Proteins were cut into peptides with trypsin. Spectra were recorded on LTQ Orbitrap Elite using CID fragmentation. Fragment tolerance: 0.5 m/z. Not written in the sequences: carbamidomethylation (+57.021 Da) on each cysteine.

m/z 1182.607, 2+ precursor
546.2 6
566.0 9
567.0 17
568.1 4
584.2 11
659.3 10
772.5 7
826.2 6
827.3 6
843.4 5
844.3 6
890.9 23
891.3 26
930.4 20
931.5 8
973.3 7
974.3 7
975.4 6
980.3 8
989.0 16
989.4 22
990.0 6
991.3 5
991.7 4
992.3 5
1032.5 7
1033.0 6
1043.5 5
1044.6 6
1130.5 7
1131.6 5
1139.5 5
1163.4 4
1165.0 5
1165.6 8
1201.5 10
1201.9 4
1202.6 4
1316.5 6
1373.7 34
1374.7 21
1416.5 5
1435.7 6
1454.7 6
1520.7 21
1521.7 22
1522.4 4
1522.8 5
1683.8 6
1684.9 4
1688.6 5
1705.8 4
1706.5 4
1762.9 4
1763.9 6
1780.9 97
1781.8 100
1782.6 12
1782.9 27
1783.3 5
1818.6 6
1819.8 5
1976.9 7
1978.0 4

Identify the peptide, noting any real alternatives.
ADNSPVPYFGDASISALLTGLQK 0.99

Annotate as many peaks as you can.
y5 546.2, y11^2 or b6-H2O 566.0, b6-NH3 567.0, b6-NH3 iso1 568.1, b6 584.2, y6 659.3, y7 772.5, b8-H2O 826.2, y8 843.4, b8 844.3, y17^2 891.3, y9 930.4, y9 iso1 931.5, b9-H2O 973.3, b9-NH3 974.3, y19^2 989.4, b9 991.3, y20^2 1032.5, y10 1043.5, y11 1130.5, y11 iso1 1131.6, b11 1163.4, y12 1201.5, y13 1316.5, y14 1373.7, y14 iso1 1374.7, b14-H2O 1416.5, y15 1520.7, b15 1521.7, y16 1683.8, y16 iso1 1684.9, b17-NH3 1688.6, b17 1705.8, y17-H2O 1762.9, y17-NH3 1763.9, y17 1780.9, y17 iso1 1781.8, b18 1818.6, b18 iso1 1819.8

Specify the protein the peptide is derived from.
Glutamate--cysteine ligase (A4A59_25495, A0A154IEF3, Rhizobium leguminosarum), residues 45 to 67; the same sequence is also encoded elsewhere (other genes: 8).

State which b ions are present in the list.
b6, b8, b9, b11, b15, b17 and b18.

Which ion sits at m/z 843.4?
You are looking at y8 at m/z 843.4, which corresponds to the last 8 residues (ALLTGLQK), charge 1+.

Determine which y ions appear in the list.
y5, y6, y7, y8, y9, y10, y11, y12, y13, y14, y15, y16, y17, y19 and y20.